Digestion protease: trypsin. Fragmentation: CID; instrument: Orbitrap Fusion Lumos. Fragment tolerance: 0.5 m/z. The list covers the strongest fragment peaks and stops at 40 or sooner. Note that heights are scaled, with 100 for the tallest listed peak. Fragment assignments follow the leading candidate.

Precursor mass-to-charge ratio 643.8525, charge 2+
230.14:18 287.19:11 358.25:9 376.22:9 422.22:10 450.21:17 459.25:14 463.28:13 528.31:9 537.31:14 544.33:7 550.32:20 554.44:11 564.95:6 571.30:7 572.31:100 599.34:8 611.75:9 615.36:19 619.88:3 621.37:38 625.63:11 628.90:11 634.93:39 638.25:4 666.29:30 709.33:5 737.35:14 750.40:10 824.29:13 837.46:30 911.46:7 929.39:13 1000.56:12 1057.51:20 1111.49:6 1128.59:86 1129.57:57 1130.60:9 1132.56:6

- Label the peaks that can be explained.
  {"376.22": "y1 +K[+229.1629]", "463.28": "y2 +S", "550.32": "y3 +S", "621.37": "y4 +A", "750.40": "y5 +E", "837.46": "y6 +S", "1000.56": "y7 +Y", "287.19": "b1 +[+229.1629]-G", "450.21": "b2 +Y", "537.31": "b3 +S", "666.29": "b4 +E", "737.35": "b5 +A", "824.29": "b6 +S", "911.46": "b7 +S", "358.25": "y1-H2O", "422.22": "a2", "638.25": "a4", "709.33": "a5", "634.93": "parent-H2O(2+)"}

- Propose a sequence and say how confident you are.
  [+229.1629]-GYSEASSK[+229.1629]
Reliability: 99%
Other candidates: none found

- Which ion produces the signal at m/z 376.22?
  Identity of m/z 376.22: y1 - the last residue (K), charge 1+.

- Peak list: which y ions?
  y1, y2, y3, y4, y5, y6 and y7.

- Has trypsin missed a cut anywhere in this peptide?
  Zero.

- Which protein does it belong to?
  Epoxide hydrolase 1 (Ephx1, P07687), residues 189 to 196.